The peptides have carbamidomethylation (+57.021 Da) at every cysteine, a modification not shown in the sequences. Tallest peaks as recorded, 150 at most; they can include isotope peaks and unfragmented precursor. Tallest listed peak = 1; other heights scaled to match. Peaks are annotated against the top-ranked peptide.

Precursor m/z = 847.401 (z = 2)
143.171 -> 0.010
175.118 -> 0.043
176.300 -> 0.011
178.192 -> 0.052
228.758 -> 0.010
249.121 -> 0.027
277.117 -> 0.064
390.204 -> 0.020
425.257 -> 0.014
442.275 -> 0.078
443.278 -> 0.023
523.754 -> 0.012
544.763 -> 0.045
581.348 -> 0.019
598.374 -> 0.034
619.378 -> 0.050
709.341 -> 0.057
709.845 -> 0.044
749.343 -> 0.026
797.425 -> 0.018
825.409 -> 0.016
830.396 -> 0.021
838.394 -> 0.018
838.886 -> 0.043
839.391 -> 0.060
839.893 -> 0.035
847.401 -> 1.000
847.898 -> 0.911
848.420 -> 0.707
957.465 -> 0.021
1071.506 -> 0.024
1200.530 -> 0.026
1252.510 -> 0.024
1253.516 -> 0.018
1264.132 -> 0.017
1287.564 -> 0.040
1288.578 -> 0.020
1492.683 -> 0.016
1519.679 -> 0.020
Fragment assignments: 175.118: y1 +R, 442.275: y4 +PGL, 598.374: y5 +R, 544.763: y9++, 709.341: y12++ +LSE, 277.117: b2 +FE, 390.204: b3 +L, 1252.510: b10, 1519.679: b13 +PGL, 581.348: y5-NH3, 797.425: y7-NH3, 957.465: y8-NH3, 1071.506: y9-NH3, 1200.530: y10-NH3, 1287.564: y11-NH3, 249.121: a2, 838.394: prec-H2O++, 838.886: prec-NH3++, 847.401: prec++, 443.278: y4 M+1, 709.845: y12++ M+1, 839.391: prec-NH3++ M+1, 839.893: prec-NH3++ M+2, 847.898: prec++ M+1, 1253.516: b10 M+1, 1288.578: y11-NH3 M+1
Sequences that fit:
- FELSENCSERPGLR (confidence 0.90)
Explained intensity: 74% | Cleavages seen: 6 of 13 | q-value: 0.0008 | Organism: Homo sapiens | Neutral mass: 1692.787 Da | Residues whose order the peaks leave open: F1-E2, S4-E5, N6-E9, P11-L13

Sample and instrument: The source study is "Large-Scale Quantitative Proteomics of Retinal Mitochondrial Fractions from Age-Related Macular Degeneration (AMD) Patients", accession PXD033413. The sample was taken from Homo sapiens. The digestion used trypsin. The data come from Orbitrap Fusion Lumos.